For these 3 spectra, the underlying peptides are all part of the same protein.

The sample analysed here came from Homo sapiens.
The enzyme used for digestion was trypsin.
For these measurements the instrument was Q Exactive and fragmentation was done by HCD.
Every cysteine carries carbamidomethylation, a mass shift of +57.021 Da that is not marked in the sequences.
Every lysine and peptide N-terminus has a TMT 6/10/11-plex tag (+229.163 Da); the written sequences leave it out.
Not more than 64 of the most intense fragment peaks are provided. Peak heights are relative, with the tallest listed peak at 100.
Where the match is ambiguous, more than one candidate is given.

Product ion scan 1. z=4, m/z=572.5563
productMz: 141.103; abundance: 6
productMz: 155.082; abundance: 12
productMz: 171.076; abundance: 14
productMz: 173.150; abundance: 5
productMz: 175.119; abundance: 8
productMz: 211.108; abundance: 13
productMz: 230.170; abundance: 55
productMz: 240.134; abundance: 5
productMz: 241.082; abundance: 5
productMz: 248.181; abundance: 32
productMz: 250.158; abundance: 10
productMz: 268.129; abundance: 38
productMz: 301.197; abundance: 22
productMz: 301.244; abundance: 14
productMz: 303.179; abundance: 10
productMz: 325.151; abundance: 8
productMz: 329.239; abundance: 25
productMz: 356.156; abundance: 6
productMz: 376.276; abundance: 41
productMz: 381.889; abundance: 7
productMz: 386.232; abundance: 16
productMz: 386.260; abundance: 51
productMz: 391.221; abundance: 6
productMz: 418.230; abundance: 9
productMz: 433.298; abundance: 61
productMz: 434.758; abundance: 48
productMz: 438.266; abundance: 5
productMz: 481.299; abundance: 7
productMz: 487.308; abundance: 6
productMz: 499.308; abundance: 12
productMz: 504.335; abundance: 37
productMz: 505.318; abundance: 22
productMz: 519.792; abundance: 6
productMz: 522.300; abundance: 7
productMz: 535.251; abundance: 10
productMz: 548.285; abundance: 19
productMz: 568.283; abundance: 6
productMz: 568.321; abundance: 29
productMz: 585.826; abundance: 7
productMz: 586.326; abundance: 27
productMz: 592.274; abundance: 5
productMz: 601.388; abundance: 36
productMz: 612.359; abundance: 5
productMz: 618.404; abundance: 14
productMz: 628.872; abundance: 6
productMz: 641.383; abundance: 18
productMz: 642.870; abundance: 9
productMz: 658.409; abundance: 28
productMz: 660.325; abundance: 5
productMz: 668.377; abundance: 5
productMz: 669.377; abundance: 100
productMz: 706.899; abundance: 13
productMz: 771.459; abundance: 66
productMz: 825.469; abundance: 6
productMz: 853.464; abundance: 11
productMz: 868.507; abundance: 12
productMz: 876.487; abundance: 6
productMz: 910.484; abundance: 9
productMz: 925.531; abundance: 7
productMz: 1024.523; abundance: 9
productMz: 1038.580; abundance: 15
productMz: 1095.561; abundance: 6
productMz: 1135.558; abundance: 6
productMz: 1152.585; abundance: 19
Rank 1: VGP[+15.9949]P[+15.9949]GPSGNAGPP[+15.9949]GPP[+15.9949]GPAGK
Confidence: good
Lower-ranked matches: nothing close
Identified fragments: 155.082: int GP, 171.076: int GP[+15.9949], 211.108: int PP[+15.9949], 230.170: whole tag, 268.129: int P[+15.9949]GP, 301.197: y4++, 301.244: a1, 325.151: int GPP[+15.9949]G, 329.239: b1, 356.156: int PSGN, 376.276: y1, 386.232: y6++, 386.260: b2, 433.298: y2, 434.758: y7++, 481.299: b3-H2O, 487.308: y3-NH3, 499.308: b3, 504.335: y3, 519.792: y9++, 535.251: int PP[+15.9949]GPP[+15.9949]G, 568.321: y10++, 601.388: y4, 612.359: b4, 641.383: y5-NH3, 658.409: y5, 669.377: b5, 771.459: y6, 825.469: a7, 853.464: b7, 868.507: y7, 910.484: b8, 925.531: y8, 1024.523: b9, 1038.580: y9, 1095.561: b10, 1135.558: b11-NH3, 1152.585: b11

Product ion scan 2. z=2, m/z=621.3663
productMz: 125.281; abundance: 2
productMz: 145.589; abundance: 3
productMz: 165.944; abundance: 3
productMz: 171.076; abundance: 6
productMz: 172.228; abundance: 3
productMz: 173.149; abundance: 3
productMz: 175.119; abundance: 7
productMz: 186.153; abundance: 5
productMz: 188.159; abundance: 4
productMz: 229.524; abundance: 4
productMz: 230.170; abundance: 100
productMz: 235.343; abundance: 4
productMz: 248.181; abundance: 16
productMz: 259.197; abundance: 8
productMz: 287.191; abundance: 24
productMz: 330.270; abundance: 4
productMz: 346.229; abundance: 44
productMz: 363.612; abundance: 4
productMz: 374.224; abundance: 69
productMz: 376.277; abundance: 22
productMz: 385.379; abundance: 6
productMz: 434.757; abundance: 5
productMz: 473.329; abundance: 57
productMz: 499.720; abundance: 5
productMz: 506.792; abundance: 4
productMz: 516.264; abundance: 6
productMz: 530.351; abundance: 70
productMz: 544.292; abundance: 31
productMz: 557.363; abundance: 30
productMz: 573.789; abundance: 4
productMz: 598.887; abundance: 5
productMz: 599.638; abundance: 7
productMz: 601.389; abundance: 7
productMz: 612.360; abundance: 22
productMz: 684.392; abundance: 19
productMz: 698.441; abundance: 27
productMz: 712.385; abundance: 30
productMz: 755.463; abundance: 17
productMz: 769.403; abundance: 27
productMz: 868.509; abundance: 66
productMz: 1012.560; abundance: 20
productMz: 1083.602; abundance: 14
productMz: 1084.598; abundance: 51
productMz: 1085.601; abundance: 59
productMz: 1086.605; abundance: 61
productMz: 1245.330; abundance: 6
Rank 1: GSP[+15.9949]GPAGPK
Confidence: good
Lower-ranked matches: nothing close
Identified fragments: 171.076: int P[+15.9949]G, 230.170: whole tag, 259.197: a1, 287.191: b1, 346.229: a2, 374.224: b2, 376.277: y1, 434.757: y7++, 473.329: y2, 530.351: y3, 544.292: b4, 601.389: y4, 612.360: precursor-H2O++, 684.392: a6, 698.441: y5, 712.385: b6, 755.463: y6, 769.403: b7, 868.509: y7

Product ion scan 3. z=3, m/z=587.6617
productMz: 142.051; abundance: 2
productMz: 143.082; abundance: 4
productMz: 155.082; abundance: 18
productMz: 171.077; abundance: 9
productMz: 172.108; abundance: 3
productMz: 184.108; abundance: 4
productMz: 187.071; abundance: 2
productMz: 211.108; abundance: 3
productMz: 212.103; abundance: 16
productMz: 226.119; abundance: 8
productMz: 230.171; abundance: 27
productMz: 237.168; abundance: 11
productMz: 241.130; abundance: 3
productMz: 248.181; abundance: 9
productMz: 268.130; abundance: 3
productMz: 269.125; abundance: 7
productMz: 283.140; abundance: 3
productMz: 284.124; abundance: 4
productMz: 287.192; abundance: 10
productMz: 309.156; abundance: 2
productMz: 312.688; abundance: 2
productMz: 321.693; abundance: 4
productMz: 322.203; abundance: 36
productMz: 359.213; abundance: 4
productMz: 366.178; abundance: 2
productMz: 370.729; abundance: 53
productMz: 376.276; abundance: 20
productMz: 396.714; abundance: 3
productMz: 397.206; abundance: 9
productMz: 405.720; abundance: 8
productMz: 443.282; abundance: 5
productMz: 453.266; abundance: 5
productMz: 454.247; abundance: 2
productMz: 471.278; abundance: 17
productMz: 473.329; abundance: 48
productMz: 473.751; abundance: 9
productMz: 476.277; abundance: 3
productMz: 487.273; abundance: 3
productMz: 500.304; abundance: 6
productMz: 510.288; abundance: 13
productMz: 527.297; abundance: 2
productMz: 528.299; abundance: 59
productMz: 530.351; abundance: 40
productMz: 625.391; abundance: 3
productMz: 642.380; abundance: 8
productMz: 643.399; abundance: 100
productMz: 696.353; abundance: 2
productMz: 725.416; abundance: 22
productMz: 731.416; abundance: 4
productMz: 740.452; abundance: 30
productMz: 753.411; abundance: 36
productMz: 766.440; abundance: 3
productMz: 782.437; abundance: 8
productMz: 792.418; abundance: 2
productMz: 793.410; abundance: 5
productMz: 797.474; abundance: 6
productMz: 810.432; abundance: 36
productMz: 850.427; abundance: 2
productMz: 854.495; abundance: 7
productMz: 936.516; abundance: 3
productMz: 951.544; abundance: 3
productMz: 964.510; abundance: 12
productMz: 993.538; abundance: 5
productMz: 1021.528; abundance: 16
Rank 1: GPSGPQGPGGPP[+15.9949]GPK
Confidence: good
Lower-ranked matches: nothing close
Identified fragments: 143.082: int P[+15.9949]G-CO, 155.082: int GP, 171.077: int P[+15.9949]G, 211.108: int PP[+15.9949], 212.103: int GPG, 226.119: int PQ, 230.171: whole tag, 237.168: y2++, 268.130: int GPP[+15.9949], 269.125: int GPGG, 283.140: int GPQ, 287.192: b1, 309.156: int PGGP, 322.203: y4++, 370.729: y5++, 376.276: y1, 443.282: a3, 453.266: b3-H2O, 471.278: b3, 473.329: y2, 476.277: y8++, 500.304: a4, 510.288: b4-H2O, 528.299: b4, 530.351: y3, 625.391: y4-H2O, 643.399: y4, 725.416: a6, 740.452: y5, 753.411: b6, 782.437: a7, 792.418: b7-H2O, 793.410: b7-NH3, 797.474: y6, 810.432: b7, 854.495: y7, 936.516: a9, 951.544: y8, 964.510: b9, 993.538: a10, 1021.528: b10

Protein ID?
Collagen alpha-1(I) chain (COL1A1, P02452).

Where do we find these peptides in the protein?
GPSGPQGPGGPPGPK (416-430), GSPGPAGPK (512-520), VGPPGPSGNAGPPGPPGPAGK (883-903).

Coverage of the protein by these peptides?
Of the 1464 residues in the protein, the peptides cover 45, or 3%.